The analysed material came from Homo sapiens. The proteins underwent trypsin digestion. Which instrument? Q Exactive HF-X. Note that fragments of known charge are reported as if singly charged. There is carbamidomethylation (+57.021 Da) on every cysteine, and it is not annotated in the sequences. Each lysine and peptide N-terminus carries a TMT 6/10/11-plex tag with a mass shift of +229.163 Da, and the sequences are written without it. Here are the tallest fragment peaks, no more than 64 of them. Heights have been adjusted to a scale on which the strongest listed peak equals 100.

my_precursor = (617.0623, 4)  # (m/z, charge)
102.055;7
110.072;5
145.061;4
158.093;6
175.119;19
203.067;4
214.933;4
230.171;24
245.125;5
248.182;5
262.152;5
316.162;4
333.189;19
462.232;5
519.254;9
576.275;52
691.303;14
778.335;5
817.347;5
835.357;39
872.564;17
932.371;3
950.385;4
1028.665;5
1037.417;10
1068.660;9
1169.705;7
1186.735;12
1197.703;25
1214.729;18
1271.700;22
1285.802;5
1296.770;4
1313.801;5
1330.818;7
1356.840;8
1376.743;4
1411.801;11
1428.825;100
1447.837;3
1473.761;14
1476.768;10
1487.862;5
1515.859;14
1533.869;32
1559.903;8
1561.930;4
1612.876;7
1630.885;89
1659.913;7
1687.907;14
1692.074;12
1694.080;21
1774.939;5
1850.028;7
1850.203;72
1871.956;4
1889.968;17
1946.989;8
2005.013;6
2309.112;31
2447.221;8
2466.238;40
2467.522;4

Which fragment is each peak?
| m/z | ion |
|---|---|
| 175.119 | y1 +R |
| 262.152 | y2 +S |
| 333.189 | y3 +A |
| 462.232 | y4 +E |
| 519.254 | y5 +G |
| 576.275 | y6 +G |
| 691.303 | y7 +D |
| 778.335 | y8 +S |
| 835.357 | y9 +G |
| 950.385 | y10 +N[+0.9840] |
| 1037.417 | y11 +S |
| 872.564 | b4 |
| 1028.665 | b5 +R |
| 1214.729 | b7 +GE |
| 1313.801 | b8 +V |
| 1428.825 | b9 +D |
| 1515.859 | b10 +S |
| 1630.885 | b11 +N[+0.9840] |
| 1687.907 | b12 +G |
| 1774.939 | b13 +S |
| 1889.968 | b14 +D |
| 1946.989 | b15 +G |
| 158.093 | y1-NH3 |
| 245.125 | y2-NH3 |
| 316.162 | y3-NH3 |
| 817.347 | y9-H2O |
| 932.371 | y10-H2O |
| 1068.660 | b6-NH3 |
| 1197.703 | b7-NH3 |
| 1296.770 | b8-NH3 |
| 1411.801 | b9-NH3 |
| 1612.876 | b11-H2O |
| 1871.956 | b14-H2O |
| 1186.735 | a7 |
| 1285.802 | a8 |
| 1487.862 | a10 |
| 1659.913 | a12 |
| 145.061 | int GS |
| 203.067 | int DS |
| 102.055 | immonium E |
| 230.171 | intact tag |

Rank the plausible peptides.
LKGDRGEVDSN[+0.9840]GSDGGEASR, secure, 99%

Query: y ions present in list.
y1, y2, y3, y4, y5, y6, y7, y8, y9, y10 and y11.